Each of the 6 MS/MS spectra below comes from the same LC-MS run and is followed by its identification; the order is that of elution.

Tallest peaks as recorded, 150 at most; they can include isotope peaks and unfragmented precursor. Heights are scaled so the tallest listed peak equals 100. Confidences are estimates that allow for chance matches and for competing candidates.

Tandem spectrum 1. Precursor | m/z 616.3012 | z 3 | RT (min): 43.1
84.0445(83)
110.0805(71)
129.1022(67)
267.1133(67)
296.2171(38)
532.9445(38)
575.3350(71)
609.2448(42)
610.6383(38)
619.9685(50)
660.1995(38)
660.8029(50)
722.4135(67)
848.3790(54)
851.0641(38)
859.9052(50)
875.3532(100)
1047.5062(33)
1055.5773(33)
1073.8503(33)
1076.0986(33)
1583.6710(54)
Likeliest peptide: KSEGDNEDLHFLDTVK
How sure: 0.90
Intensity explained: 43%
Order not fixed by the main ion series: S2-D8, L9-H10, L12-K16
Peak assignments: 84.0445 E-H2O immonium, 129.1022 y1-H2O, 575.3350 y5, 722.4135 y6, 859.9052 y15 2+, 875.3532 b8, 1583.6710 b14-H2O

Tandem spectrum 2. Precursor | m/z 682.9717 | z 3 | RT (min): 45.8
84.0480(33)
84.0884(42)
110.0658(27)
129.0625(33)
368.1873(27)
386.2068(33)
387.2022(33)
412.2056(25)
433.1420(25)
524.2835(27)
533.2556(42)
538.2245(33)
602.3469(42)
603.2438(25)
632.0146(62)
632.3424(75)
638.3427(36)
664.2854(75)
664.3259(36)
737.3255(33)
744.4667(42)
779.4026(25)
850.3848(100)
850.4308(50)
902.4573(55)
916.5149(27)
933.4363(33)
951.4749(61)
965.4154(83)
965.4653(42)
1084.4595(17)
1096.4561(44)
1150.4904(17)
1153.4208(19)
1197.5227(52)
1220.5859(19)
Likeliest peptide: IGEVHDGAATMDWMEQEK
How sure: 0.90
Intensity explained: 36%
Order not fixed by the main ion series: I1-T10, E15-K18
Peak assignments: 386.2068 y3-H2O, 533.2556 y4, 664.2854 y5, 850.3848 y6, 933.4363 b10-H2O, 951.4749 b10, 965.4154 y7, 1096.4561 y8, 1197.5227 b12

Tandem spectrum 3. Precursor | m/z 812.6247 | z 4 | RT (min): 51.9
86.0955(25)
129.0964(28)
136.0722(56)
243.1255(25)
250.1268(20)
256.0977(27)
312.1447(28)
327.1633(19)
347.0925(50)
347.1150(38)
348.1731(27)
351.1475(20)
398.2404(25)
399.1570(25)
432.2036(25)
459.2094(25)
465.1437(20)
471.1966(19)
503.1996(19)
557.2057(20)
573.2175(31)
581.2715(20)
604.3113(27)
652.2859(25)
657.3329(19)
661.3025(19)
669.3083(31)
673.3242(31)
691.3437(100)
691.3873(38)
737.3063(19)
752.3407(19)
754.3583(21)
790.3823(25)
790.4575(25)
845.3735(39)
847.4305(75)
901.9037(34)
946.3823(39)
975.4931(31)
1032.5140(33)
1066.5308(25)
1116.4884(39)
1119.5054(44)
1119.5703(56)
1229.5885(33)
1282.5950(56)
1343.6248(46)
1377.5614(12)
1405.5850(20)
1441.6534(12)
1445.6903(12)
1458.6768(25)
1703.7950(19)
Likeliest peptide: AC(+57.02)DLNYSNGC(+57.02)HLLGNLYYSGQGVSQNTNK
How sure: 0.90
Intensity explained: 38%
Order not fixed by the main ion series: A1-Y6, S7-L12, L13-N15, G22-V23, Q25-K29
Peak assignments: 86.0955 L/I immonium, 398.2404 internal LLGN, 503.1996 internal C(+57.02)DLN, 557.2057 b5-NH3, 604.3113 y5, 673.3242 y6-H2O, 691.3437 y6, 737.3063 b6, 845.3735 b15 2+, 847.4305 y8, 901.9037 b16 2+, 975.4931 y9, 1032.5140 y10, 1119.5703 y11, 1282.5950 y12, 1405.5850 b12, 1445.6903 y13

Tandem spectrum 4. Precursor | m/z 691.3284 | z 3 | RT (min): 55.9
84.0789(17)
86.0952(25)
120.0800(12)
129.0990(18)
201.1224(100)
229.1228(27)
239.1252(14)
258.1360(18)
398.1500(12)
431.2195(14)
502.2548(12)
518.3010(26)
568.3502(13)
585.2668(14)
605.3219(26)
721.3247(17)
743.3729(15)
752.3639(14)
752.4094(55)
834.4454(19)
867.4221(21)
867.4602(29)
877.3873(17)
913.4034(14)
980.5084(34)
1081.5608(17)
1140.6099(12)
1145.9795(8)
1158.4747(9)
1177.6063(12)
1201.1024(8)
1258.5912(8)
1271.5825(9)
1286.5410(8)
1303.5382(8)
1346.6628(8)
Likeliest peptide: DIDTGNGGFNTLDFSGVTNK
How sure: 0.90
Intensity explained: 57%
Order not fixed by the main ion series: D1-I2, D3-F9, G16-K20
Peak assignments: 86.0952 L/I immonium, 120.0800 F immonium, 201.1224 a2, 229.1228 b2, 518.3010 y5, 605.3219 y6, 752.4094 y7, 867.4221 y8, 877.3873 b9, 913.4034 y18-H2O 2+, 980.5084 y9, 1081.5608 y10, 1177.6063 y11-H2O, 1303.5382 b13-NH3

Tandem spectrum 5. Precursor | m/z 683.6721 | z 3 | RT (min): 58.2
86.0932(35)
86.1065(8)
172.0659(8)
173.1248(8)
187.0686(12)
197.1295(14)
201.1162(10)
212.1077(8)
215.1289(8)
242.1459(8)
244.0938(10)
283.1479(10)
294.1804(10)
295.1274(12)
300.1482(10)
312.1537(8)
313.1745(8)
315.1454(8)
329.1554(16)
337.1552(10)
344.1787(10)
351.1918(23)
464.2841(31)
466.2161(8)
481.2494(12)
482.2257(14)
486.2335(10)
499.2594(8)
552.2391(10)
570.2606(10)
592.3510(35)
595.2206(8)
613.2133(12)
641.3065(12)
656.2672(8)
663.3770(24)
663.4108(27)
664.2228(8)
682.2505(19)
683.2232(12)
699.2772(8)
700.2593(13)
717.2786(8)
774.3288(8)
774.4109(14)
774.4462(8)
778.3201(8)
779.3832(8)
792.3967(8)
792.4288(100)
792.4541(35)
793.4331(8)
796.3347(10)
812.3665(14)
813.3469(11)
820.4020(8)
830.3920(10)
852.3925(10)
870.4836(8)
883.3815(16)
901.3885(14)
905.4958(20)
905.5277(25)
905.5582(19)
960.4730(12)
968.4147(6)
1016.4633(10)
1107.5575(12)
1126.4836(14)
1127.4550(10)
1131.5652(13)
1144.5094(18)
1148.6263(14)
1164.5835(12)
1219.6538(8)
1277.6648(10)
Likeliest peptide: GNASNDASLADQIEAGAIGFK
How sure: 0.90
Intensity explained: 38%
Order not fixed by the main ion series: G1-S8, D11-Q12, G16-A17, I18-G19, F20-K21
Peak assignments: 294.1804 y2, 464.2841 y4, 592.3510 y6, 613.2133 b7-NH3, 663.3770 y7, 699.2772 b8-H2O, 700.2593 b8-NH3, 717.2786 b8, 774.4109 y8-H2O, 792.4288 y8, 793.4331 y8 iso1, 812.3665 b9-H2O, 813.3469 b9-NH3, 883.3815 b10-H2O, 901.3885 b10, 905.4958 y9, 1126.4836 b12-H2O, 1127.4550 b12-NH3, 1131.5652 y11-NH3, 1144.5094 b12, 1219.6538 y12

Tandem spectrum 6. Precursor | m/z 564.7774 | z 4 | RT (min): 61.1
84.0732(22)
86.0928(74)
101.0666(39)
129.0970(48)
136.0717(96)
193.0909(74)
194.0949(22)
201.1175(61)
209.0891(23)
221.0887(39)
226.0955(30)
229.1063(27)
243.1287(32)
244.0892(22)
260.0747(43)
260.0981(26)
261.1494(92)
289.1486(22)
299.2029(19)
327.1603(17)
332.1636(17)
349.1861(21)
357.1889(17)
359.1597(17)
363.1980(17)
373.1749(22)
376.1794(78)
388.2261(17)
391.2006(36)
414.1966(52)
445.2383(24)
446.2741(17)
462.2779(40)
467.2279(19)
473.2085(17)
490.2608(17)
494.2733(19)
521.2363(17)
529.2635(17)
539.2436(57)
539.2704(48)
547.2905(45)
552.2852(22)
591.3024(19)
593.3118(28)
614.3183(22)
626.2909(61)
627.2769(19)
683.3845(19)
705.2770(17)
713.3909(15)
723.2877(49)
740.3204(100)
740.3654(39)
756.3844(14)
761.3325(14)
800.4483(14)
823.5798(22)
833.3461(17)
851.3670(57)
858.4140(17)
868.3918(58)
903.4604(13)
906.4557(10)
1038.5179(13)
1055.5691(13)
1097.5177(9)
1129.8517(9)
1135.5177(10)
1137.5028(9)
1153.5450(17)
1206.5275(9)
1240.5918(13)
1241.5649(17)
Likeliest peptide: GYLGVGLQDLSGDLQNSYDNK
How sure: 0.90
Intensity explained: 29%
Order not fixed by the main ion series: G1-Y2, L3-G4, L7-D9, L10-L14, N16-S17, D19-K21
Peak assignments: 221.0887 b2, 359.1597 y3-NH3, 376.1794 y3, 391.2006 b4, 414.1966 internal GLQD, 490.2608 b5, 521.2363 y4-H2O, 539.2436 y4, 547.2905 b6, 723.2877 y6-NH3, 740.3204 y6, 851.3670 y7-NH3, 868.3918 y7, 903.4604 b9, 1135.5177 y10-H2O

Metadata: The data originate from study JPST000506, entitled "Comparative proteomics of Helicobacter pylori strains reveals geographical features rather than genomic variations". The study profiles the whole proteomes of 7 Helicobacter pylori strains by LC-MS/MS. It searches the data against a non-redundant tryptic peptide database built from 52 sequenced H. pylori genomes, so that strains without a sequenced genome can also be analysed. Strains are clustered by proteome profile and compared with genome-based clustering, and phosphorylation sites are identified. Sample details: organism: Helicobacter pylori. Proteins were subjected to digestion with trypsin.